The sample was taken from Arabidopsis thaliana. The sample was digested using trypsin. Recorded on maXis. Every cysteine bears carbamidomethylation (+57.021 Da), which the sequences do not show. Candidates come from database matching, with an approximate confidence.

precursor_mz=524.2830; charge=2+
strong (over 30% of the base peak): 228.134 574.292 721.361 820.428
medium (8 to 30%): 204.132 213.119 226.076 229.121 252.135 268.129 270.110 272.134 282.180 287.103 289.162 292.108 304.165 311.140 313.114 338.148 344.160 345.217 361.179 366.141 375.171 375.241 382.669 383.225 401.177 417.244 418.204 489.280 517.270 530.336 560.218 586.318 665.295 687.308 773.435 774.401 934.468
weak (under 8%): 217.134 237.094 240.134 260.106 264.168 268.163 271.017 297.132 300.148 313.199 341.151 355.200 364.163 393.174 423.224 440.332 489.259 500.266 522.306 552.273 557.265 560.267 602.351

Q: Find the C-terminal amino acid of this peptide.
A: Arginine [R].

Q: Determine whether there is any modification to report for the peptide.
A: No, none.

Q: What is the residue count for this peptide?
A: 9 residues long.

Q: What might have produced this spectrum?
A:
1. INVFGVENR (0.99)

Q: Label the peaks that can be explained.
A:
ion	m/z
y2	289.16
y3	418.20
y4	517.27
y5	574.29
y6	721.36
y6^2	361.18
y7	820.43
y8	934.47
b2	228.13
y2-NH3	272.13
y3-NH3	401.18
y5-NH3	557.27
internal VFG	304.17

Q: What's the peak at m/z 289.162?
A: The ion y2 accounts for m/z 289.162: the last 2 residues (NR), charge 1+.

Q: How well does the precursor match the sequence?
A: The error is +0.5 ppm relative to the theoretical m/z of 524.2827.

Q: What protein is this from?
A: Vacuolar protein sorting-associated protein 35B (VPS35B, F4I0P8), residues 631 to 639; it is shared, with other genes numbering 3.